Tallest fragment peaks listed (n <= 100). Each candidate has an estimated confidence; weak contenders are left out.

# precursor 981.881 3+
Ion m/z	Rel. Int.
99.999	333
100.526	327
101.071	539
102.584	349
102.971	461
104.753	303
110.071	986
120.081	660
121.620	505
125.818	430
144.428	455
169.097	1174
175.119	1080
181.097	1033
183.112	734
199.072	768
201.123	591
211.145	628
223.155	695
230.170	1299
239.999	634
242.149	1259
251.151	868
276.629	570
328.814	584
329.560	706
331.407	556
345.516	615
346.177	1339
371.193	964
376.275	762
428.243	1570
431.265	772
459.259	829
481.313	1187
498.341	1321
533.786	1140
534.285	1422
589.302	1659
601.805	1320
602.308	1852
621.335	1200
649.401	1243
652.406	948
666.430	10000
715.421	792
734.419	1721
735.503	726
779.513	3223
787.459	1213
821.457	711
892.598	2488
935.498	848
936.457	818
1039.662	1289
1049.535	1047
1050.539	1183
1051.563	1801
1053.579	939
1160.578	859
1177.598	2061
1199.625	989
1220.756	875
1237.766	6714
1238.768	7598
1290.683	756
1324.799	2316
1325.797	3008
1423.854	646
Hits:
1) LQELHLSNNQLESLSPTFLLPAPLLR - firm
Molecular formula: C134H219N35O39 | Calculated mass: 2942.6229 Da | Intensity explained: 70% | Bond coverage: 17 of 25 | From protein: LRRCT domain-containing protein (LRG1, A0ABI8ARC5) | Residues: 168-193 | Species: Felis catus | Precursor neutral mass: 2942.621 Da | Order taken from the database: L1-Q2, L4-H5, E12-L14, P16-T17, P21-A22, P23-L25
Interpreted peaks: y1 +R (175.119), y4 +PLL (498.341), y6 +PA (666.430), y7 +L (779.513), y8 +L (892.598), y9 +F (1039.662), y11 +PT (1237.766), y12 +S (1324.799), b2 +LQ (242.149), b3 +E (371.193), b5 +LH (621.335), b6 +L (734.419), b7 +S (821.457), b8 +N (935.498), b9 +N (1049.535), b10 +Q (1177.598), b10²⁺ (589.302), b11 +L (1290.683), y4-NH3 (481.313), y6-NH3 (649.401), y19-NH3²⁺ (1053.579), b10-NH3 (1160.578), int(PA) (169.097), int(LS-H2O) (183.112), int(LS) (201.123), int(LP) (211.145), int(LH-CO) (223.155), int(LH) (251.151), int(PTF) (346.177), int(PTFL) (459.259), Q immonium (101.071), H immonium (110.071), F immonium (120.081), b9 13C (1050.539), y11 13C (1238.768), y12 13C (1325.797)

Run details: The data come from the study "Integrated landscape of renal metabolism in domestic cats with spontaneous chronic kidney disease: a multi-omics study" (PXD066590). Sample from Felis catus. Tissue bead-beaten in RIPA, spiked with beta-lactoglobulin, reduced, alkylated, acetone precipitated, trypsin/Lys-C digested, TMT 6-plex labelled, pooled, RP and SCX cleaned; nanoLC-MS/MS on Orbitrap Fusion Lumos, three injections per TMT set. Recorded for this sample: material: kidney medulla. Proteins were cut into peptides with trypsin. MS/MS acquired on Orbitrap Fusion Lumos.